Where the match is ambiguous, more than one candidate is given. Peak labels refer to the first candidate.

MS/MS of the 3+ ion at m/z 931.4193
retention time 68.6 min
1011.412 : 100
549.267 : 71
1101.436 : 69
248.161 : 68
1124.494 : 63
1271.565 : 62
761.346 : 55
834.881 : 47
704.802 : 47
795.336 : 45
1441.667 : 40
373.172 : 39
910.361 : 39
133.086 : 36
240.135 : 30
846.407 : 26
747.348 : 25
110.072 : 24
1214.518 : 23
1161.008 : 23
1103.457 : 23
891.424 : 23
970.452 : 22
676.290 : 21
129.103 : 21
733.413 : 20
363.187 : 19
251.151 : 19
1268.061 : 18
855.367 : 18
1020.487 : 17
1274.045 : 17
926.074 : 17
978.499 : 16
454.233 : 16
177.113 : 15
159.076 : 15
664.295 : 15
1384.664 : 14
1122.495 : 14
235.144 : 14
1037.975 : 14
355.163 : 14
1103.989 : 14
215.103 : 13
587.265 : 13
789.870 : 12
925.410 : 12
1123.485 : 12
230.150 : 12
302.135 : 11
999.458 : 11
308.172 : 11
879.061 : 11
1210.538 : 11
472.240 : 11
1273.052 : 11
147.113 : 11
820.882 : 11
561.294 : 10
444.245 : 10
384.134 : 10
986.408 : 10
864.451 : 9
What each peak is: 110.07 (immonium H), 129.10 (y1-H2O), 147.11 (y1), 159.08 (b2), 215.10 (internal VD), 230.15 (a3), 240.14 (b3-H2O), 248.16 (y2), 251.15 (internal LH), 302.14 (internal SVD), 308.17 (internal LHG), 355.16 (b4-H2O), 363.19 (y3), 373.17 (b4), 384.13 (internal DMH), 444.25 (a5), 454.23 (b5-H2O), 472.24 (b5), 549.27 (y4), 587.27 (b6), 664.30 (y5), 676.29 (b12++), 704.80 (b13++), 761.35 (b14++), 789.87 (y13++), 795.34 (y6), 834.88 (b15++), 846.41 (y14++), 855.37 (b8), 891.42 (b16++), 910.36 (y7), 925.41 (precursor-H2O+++), 986.41 (b9), 999.46 (b18++), 1011.41 (y8), 1037.98 (y17++), 1101.44 (b10), 1122.50 (b20++), 1124.49 (y9), 1161.01 (y19++), 1210.54 (y20++), 1214.52 (b11), 1268.06 (y21++), 1271.57 (y10), 1273.05 (b22++), 1441.67 (y12)
Rank 1: ASVDVDMHMDLHGLFITDMDWDTK
Chance of being right: 0.99
Mods: none
Elemental formula: C121H182N30O40S3
Calculated monoisotopic mass: 2791.2292 Da
Error: +2.5 ppm
Intensity explained: 81%
Cleavages seen: 22 of 23
Protein: Beta,beta-carotene 15,15'-dioxygenase (BCO1, Q9HAY6)
Protein's organism: Homo sapiens
Observed mass: 2791.236 Da

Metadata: Species of origin: Homo sapiens. The sample was digested using trypsin. Frag. method: HCD.